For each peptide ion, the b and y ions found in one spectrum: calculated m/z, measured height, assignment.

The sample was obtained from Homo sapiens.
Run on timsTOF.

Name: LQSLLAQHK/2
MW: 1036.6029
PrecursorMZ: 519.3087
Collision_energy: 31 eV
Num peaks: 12
242.1499 20 b2
284.1717 18 y2
329.1819 21 b3
412.2303 11 y3
442.2660 13 b4
483.2674 52 y4
596.3515 38 y5
626.3872 14 b6
709.4355 28 y6
796.4676 100 y7
891.5047 16 b8
924.5261 18 y8

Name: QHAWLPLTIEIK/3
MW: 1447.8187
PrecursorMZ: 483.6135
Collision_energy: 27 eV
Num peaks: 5
523.2412 79 b4
603.3712 55 y5
636.3253 100 b5
716.4553 33 y6
813.5081 35 y7

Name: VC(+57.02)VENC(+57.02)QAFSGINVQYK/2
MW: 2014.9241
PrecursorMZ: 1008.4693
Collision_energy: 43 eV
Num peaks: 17
260.1064 100 b2
359.1747 46 b3
438.2347 95 y3
488.2173 38 b4
537.3031 62 y4
651.3461 35 y5
764.4301 90 y6
821.4516 55 y7
890.3495 50 b7
908.4836 85 y8
961.3866 34 b8
1055.5520 75 y9
1108.4551 46 b9
1126.5891 55 y10
1254.6477 81 y11
1528.7213 33 y13
1657.7639 90 y14

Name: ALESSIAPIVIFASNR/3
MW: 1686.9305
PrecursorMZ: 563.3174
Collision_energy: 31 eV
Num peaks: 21
289.1619 30 y2
314.1711 19 b3
376.1939 19 y3
401.2031 22 b4
447.2310 57 y4
488.2351 30 b5
508.7980 40 y9(2+)
594.2994 100 y5
601.3192 30 b6
644.3746 29 y12(2+)
672.3563 25 b7
707.3835 44 y6
752.4119 11 y14(2+)
769.4091 17 b8
806.4519 29 y7
882.4931 16 b9
919.5359 19 y8
981.5615 8 b10
1016.5887 31 y9
1087.6259 29 y10
1094.6456 8 b11

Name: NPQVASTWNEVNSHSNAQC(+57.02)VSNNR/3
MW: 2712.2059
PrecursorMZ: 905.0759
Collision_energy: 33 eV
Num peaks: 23
340.1616 47 b3
439.2299 37 b4
510.2671 54 b5
597.2991 20 b6
698.3468 43 b7
744.3239 65 y13(2+)
749.3359 34 y6
782.8606 100 b14(2+)
793.8580 39 y14(2+)
858.3793 65 y15(2+)
884.4261 25 b8
915.4008 36 y16(2+)
948.4316 22 y8
1008.4405 53 y17(2+)
1058.9644 76 y18(2+)
1102.4803 31 y19(2+)
1112.4955 36 b20(2+)
1137.9989 50 y20(2+)
1149.5066 26 y10
1187.5331 47 y21(2+)
1226.5801 42 b11
1251.5624 29 y22(2+)
1487.6404 28 y13

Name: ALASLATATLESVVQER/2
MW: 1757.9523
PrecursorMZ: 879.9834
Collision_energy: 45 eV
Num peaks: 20
343.1976 42 b4
432.2201 36 y3
456.2816 41 b5
527.3188 64 b6
531.2885 51 y4
628.3665 26 b7
630.3569 58 y5
699.4036 28 b8
717.3890 65 y6
800.4512 28 b9
846.4316 68 y7
913.5353 39 b10
959.5156 100 y8
1060.5634 38 y9
1129.6100 29 b12
1131.6005 60 y10
1232.6481 59 y11
1303.6852 36 y12
1416.7693 34 y13
1503.8013 21 y14

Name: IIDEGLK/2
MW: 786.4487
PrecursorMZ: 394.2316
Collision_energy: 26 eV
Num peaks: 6
260.1969 76 y2
317.2183 52 y3
342.2024 42 b3
446.2609 21 y4
561.2878 100 y5
674.3719 59 y6

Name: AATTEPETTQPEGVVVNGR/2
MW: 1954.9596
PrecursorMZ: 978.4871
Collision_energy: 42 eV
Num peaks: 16
346.1833 88 y3
445.2518 42 y4
474.2195 57 b5
544.3202 38 y5
700.3148 35 b7
700.4100 48 y7
801.3625 74 b8
902.4102 26 b9
926.5054 34 y9
1030.4688 100 b10
1127.5215 25 b11
1155.6117 32 y11
1256.5641 24 b12
1256.6593 39 y12
1482.7546 45 y14
1611.7972 33 y15

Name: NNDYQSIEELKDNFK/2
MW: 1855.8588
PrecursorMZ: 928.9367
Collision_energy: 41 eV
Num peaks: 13
344.1201 97 b3
507.1834 100 b4
523.2511 42 y4
635.2420 53 b5
651.3461 55 y5
722.2740 42 b6
764.4301 55 y6
835.3581 61 b7
893.4727 80 y7
1022.5153 79 y8
1222.6313 44 y10
1334.6223 53 b11
1350.6899 62 y11

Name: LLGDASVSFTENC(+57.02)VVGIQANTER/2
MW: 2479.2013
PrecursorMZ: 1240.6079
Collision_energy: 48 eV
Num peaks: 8
519.2521 24 y4
718.3478 100 y6
888.4534 82 y8
890.4618 48 b9
987.5218 41 y9
991.5095 60 b10
1120.5521 54 b11
1592.7625 37 b15

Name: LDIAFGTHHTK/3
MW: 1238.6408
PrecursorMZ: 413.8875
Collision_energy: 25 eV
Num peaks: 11
385.2194 73 y3
414.2116 56 y7(2+)
449.7301 95 y8(2+)
506.2722 74 y9(2+)
522.2783 76 y4
563.7856 100 y10(2+)
623.3260 59 y5
680.3475 86 y6
827.4159 37 y7
855.4359 26 b8
898.4530 35 y8

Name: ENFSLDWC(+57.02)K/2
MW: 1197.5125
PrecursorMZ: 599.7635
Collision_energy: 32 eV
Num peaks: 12
244.0928 52 b2
307.1435 33 y2
391.1612 28 b3
493.2228 100 y3
591.2773 26 b5
608.2497 31 y4
706.3043 24 b6
721.3338 35 y5
808.3658 99 y6
892.3835 23 b7
955.4342 35 y7
1069.4772 15 y8